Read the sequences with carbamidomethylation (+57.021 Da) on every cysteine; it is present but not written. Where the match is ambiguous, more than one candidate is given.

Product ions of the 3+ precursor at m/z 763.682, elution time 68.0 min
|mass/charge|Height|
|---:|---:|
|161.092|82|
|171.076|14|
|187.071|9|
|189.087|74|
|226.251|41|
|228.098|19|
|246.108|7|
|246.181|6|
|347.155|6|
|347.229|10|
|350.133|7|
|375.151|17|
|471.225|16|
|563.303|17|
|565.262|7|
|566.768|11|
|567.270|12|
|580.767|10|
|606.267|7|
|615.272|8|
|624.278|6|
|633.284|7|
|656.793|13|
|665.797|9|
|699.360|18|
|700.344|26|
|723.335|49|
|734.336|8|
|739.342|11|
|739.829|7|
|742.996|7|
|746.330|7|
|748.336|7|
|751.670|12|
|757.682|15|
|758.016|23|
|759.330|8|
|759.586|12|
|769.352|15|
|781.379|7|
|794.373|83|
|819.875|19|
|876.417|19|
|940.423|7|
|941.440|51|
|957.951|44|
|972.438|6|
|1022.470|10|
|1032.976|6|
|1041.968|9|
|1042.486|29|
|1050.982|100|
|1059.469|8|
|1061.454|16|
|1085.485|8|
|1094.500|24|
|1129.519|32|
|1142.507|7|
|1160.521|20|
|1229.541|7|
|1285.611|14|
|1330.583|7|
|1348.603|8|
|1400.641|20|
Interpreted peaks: {"161.09": "a2", "171.08": "b2-H2O", "187.07": "internal-GE", "189.09": "b2", "228.10": "b3-H2O", "246.11": "b3", "246.18": "y2", "347.16": "a4", "347.23": "y3", "350.13": "internal-GEY", "375.15": "b4", "471.23": "y8(2+)", "563.30": "y5", "565.26": "y10(2+)", "580.77": "b11(2+)", "615.27": "b12-H2O(2+)", "624.28": "b12(2+)", "633.28": "b6-H2O", "665.80": "b13-H2O(2+)", "723.34": "y6", "734.34": "b7-H2O", "739.83": "b14-NH3(2+)", "748.34": "b14(2+)", "757.68": "p-H2O(3+)", "758.02": "p-H2O(3+) iso1", "769.35": "y14(2+)", "794.37": "y7", "819.88": "y15(2+)", "876.42": "y16(2+)", "941.44": "y8", "957.95": "y17(2+)", "1022.47": "y18(2+)", "1041.97": "y19-H2O(2+)", "1042.49": "y9", "1050.98": "y19(2+)", "1061.45": "b10", "1085.49": "y20-H2O(2+)", "1094.50": "y20(2+)", "1129.52": "y10", "1142.51": "b11-H2O", "1160.52": "b11", "1229.54": "b12-H2O", "1285.61": "y12", "1330.58": "b13-H2O", "1348.60": "b13", "1400.64": "y13"}
Best hit: TSGEYLTHN[Deamidated]GVSTFACSETVK, confident
Molecular formula: C97H149N25O37S; Calculated mass: 2288.0267 Da; Bond coverage: 18 of 20; Protein: 2,3-bisphosphoglycerate-independent phosphoglycerate mutase 1 (PGM1, O04499); Protein positions: 340-360; Order not shown by the fragments: S17-E18, V20-K21

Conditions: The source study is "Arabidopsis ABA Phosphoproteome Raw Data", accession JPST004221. Taxonomy: Arabidopsis thaliana. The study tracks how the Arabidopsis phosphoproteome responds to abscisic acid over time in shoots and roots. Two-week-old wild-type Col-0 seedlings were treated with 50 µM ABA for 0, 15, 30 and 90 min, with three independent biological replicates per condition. Sample conditions: strain: Col-0; genotype: wild type; material: shoot; treatment: abscisic acid (ABA); dose: 50 µM; time: 90 min; extract: phosphopeptide enrichment (HAMMOC). Cleavage enzyme: trypsin. Data were collected with HCD fragmentation on Q Exactive.